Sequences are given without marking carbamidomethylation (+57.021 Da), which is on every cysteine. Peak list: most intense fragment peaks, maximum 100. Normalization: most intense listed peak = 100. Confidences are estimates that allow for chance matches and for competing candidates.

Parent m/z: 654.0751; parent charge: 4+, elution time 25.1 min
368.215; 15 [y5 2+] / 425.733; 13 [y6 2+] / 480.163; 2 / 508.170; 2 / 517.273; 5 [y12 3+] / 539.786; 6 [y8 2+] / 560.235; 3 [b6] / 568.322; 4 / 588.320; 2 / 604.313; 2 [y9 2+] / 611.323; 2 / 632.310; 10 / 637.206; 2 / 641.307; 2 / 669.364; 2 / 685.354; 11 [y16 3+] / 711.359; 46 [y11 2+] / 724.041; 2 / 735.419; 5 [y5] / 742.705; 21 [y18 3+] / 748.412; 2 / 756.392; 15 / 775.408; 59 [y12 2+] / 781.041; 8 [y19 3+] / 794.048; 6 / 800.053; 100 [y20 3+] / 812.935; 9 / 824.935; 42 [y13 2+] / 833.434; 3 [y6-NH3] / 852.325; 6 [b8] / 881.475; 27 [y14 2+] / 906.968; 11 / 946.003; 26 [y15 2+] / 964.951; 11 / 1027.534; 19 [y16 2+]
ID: SKGDGDYELVKDVEIDDYLRQR [very high]
Formula: C112H177N31O41
Precursor error: -0.2 ppm
Intensity explained: 83%
Neutral mass: 2612.271 Da

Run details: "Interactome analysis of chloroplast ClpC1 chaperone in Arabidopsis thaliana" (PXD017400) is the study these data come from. The sample under study is from Arabidopsis thaliana. Sample details: material: rosette leaf, StrepTactin affinity eluate. Proteolytic enzyme: trypsin. Instrument used: Q Exactive.